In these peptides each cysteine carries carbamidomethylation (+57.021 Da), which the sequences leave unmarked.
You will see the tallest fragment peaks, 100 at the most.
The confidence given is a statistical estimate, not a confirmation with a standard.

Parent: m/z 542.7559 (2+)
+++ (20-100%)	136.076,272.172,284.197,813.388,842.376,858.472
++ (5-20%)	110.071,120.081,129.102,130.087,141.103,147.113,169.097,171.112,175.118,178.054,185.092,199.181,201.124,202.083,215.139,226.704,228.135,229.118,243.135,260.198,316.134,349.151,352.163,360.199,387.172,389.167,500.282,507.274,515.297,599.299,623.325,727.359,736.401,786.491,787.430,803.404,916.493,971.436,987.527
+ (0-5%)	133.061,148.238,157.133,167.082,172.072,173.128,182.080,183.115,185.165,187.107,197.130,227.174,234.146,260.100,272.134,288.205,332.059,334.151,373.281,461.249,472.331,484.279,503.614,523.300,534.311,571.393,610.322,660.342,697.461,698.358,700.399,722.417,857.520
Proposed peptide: LEDGYFGGAR
Certainty: 0.99
Other possibilities: nothing close
Calculated mass: 1083.4985 Da
Error: -1.2 ppm
Explained intensity: 20%
Backbone bonds with an ion: 6 of 9
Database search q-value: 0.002
Neutral mass: 1083.497 Da
Matched peaks: 175.118 y(1)+ +R; 360.199 y(4)+ +GGA; 507.274 y(5)+ +F; 727.359 y(7)+ +GY; 842.376 y(8)+ +D; 971.436 y(9)+ +E; 243.135 b(2)+ +LE; 215.139 a(2)+; 120.081 F immonium; 136.076 Y immonium

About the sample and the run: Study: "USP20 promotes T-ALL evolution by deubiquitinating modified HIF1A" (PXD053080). The specimen is from Homo sapiens. The sample was digested using trypsin. Spectra were acquired on Orbitrap Exploris 480. Charge deconvolution was applied to those fragments whose charge was readable.